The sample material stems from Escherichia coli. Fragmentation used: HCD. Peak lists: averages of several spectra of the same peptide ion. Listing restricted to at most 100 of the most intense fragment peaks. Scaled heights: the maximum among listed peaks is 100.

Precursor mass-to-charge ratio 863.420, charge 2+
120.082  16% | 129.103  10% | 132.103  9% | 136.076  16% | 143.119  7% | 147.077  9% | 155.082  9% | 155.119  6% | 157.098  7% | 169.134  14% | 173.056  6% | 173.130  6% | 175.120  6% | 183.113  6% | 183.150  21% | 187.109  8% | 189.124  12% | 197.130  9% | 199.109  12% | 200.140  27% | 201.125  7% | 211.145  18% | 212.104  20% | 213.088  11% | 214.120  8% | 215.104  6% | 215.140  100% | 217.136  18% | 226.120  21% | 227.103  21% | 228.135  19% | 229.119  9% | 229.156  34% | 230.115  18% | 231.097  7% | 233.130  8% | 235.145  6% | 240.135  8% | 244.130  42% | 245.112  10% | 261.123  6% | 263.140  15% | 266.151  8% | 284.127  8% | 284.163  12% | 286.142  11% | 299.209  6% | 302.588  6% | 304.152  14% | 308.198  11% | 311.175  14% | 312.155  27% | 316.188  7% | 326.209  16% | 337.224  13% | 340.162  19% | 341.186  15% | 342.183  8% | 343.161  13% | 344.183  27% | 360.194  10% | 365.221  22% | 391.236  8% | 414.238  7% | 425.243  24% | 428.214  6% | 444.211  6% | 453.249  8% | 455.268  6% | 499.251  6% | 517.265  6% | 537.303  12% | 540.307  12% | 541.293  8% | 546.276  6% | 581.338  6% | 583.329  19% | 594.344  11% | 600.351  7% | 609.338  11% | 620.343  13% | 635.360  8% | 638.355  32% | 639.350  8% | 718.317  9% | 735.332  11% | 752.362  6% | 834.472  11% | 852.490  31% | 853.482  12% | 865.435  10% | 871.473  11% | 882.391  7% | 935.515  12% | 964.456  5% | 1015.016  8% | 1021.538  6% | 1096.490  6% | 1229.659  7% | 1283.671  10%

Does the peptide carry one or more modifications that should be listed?
None.

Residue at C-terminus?
L/I (leucine or isoleucine).

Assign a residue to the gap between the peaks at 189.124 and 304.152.
A gap of 115.028 fits aspartate (D), residue mass 115.027.

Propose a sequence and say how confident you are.
NLTDYGAFVDLGGVDGL
Confidence: 99%

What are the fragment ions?
132.103 y1; 189.124 y2; 304.152 y3; 517.265 y6; 228.135 b2; 444.211 b4; 735.332 b7; 882.391 b8; 1096.490 b10; 286.142 y3-H2O; 499.251 y6-H2O; 311.175 b3-H2O; 312.155 b3-NH3; 718.317 b7-NH3; 964.456 b9-NH3; 200.140 a2; 120.082 imm F; 136.076 imm Y

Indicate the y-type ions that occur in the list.
y1, y2, y3 and y6.

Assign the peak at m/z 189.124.
The ion at m/z 189.124 is y2, corresponding to the last 2 residues (GL), charge 1+.

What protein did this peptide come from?
Small ribosomal subunit protein bS1 (rpsA, P0AG67), residues 201 to 217.

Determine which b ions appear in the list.
b2, b4, b7, b8 and b10.